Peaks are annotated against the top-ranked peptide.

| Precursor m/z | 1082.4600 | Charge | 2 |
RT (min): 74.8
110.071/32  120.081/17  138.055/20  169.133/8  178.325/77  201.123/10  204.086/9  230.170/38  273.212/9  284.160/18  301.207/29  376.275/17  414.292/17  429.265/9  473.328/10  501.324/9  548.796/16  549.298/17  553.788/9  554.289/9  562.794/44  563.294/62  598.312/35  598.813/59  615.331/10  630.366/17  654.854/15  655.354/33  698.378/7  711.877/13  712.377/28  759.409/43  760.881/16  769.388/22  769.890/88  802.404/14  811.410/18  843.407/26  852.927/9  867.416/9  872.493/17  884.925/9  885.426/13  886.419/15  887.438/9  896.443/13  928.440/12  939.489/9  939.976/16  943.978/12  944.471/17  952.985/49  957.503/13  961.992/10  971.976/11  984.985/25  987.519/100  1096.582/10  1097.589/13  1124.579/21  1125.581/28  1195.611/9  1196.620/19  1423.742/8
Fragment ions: 301.207 b1; 414.292 b2; 501.324 b3; 630.366 b4; 759.409 b5; 872.493 b6; 987.519 b7; 1124.579 b8; 562.794 b8++; 1195.611 b9; 598.312 b9++; 654.854 b10++; 711.877 b11++; 769.388 b12++; 201.123 y2-H3PO4; 553.788 b8-H2O++; 760.881 b12-NH3++; 273.212 a1; 473.328 a3; 1096.582 a8; 110.071 immonium H; 230.170 whole tag; 554.289 b8-H2O++ iso1; 563.294 b8++ iso1; 1097.589 a8 iso1; 1125.581 b8 iso1
Shortlist:
  [TMT6plex]-AISEELDHALNDM[Oxidation]T[Phospho]S[Phospho]I	very high, 99%
PTMs: a TMT 6/10/11-plex tag on the N-terminus, oxidation on M13, phosphorylation on T14 and phosphorylation on S15 | Mass error: +0.4 ppm | Bonds covered: 12 of 15 | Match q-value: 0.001 | Neutral mass: 2162.905 Da | Order not shown by the fragments: M13-I16

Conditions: Species: Mus musculus. Recorded for this sample: strain: C57BL/6J; material: quadriceps muscle; extract: TiO2 phosphopeptide enrichment (acetyl-lysine flow-through); sex: male; mixed groups: young, aged, aged + Corylin, pooled reference. Digested with trypsin. The instrument in this experiment was Orbitrap Fusion Lumos.